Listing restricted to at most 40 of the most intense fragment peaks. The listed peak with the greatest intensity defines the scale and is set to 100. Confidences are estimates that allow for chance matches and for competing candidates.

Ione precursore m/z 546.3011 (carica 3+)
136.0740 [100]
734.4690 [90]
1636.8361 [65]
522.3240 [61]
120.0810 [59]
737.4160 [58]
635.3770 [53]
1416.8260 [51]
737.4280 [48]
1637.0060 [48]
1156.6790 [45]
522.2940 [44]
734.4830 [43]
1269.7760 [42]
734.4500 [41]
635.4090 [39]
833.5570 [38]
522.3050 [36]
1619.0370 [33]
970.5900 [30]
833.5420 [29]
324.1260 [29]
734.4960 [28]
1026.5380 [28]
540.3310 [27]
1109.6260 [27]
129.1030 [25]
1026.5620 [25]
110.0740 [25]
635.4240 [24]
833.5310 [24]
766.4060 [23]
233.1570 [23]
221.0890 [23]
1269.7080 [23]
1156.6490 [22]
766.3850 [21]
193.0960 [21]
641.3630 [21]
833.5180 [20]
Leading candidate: YGFIEGHVVIPRIH - 99%
Formula: C78H117N21O18
Calculated monoisotopic mass: 1635.8885 Da
Precursor mass error: -4.3 ppm
Share of listed intensity explained: 48%
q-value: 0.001
Protein match: CD44 antigen (CD44, P16070)
Precursor neutral mass: 1635.881 Da
Order not shown by the fragments: E5-G6, P11-H14
Assigned peaks: y(4) (522.32) | y(5) (635.41) | y(6) (734.47) | y(7) (833.53) | y(8) (970.59) | y(10) (1156.65) | y(11) (1269.78) | y(11)^2 (635.38) | y(12) (1416.83) | y(13)^2 (737.42) | b(2) (221.09) | a(2) (193.10) | internal-EGH (324.13) | imm(H) (110.07) | imm(F) (120.08) | imm(Y) (136.07)

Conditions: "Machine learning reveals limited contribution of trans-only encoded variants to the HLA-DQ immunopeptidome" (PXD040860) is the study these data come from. The biological source of the sample is Homo sapiens. Sample conditions: run type: fraction series; strain: IHW09060; material: HLA-homozygous B lymphoblastoid cells; medium: RPMI with 15% fetal bovine serum and sodium pyruvate; extract: HLA-DQ-bound peptides (SPVL3 antibody affinity eluate); fraction: RP-HPLC fraction 22. Protease treatment was omitted before the peptides were measured. What were the spectra measured on? TripleTOF 5600.